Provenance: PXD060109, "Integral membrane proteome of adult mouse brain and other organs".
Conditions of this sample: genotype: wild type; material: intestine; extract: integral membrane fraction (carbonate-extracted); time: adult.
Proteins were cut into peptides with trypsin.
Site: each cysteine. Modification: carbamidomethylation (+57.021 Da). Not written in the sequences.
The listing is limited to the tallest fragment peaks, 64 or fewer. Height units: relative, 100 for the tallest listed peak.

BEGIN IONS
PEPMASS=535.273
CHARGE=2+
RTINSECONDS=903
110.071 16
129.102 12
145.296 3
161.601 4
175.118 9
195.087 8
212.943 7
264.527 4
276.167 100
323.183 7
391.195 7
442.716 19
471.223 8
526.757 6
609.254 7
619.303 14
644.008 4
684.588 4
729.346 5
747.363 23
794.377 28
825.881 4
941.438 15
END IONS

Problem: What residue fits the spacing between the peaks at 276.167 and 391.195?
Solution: The residue matching the gap of 115.028 is aspartate (D), residue mass 115.027.

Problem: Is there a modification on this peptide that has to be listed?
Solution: None to report.

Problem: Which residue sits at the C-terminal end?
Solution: Arginine, R.

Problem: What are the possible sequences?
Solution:
1. KGHQLDDTR | confident, 99%

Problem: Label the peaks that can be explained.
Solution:
imm H	110.071
y1	175.118
internal GH	195.087
y2	276.167
b3	323.183
y3	391.195
y7^2	442.716
y8^2	471.223
parent-NH3^2	526.757
y5	619.303
y6-H2O	729.346
y6	747.363
b7	794.377
y8	941.438

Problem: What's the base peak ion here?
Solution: That peak, m/z 276.167, is y2: the last 2 residues (TR), charge 1+.

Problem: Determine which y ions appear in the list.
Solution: y1, y2, y3, y5, y6, y7 and y8.